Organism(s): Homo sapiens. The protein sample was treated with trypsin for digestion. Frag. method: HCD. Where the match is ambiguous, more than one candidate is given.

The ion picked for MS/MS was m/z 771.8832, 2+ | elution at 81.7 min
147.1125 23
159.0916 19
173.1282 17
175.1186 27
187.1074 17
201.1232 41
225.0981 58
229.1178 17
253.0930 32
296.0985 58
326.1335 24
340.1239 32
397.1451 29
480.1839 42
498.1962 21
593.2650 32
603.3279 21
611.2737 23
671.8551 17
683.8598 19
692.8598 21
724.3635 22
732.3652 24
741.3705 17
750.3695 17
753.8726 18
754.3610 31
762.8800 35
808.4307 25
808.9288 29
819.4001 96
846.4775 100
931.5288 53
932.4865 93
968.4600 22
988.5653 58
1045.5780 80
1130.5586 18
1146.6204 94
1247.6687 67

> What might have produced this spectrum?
{"[+43.0058]-DHTTLLSEVMTPR": 0.99}

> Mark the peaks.
- 173.1282: internal LS-CO
- 175.1186: y1
- 201.1232: internal LS
- 229.1178: internal EV
- 296.0985: b2
- 397.1451: b3
- 480.1839: b4-H2O
- 498.1962: b4
- 593.2650: b5-H2O
- 603.3279: y5
- 611.2737: b5
- 683.8598: y12-H2O++
- 692.8598: y12++
- 724.3635: b6
- 732.3652: y6
- 762.8800: parent-H2O++
- 819.4001: y7
- 932.4865: y8
- 1045.5780: y9
- 1146.6204: y10
- 1247.6687: y11

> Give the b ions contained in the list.
b2, b3, b4, b5 and b6.

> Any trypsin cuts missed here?
No, none.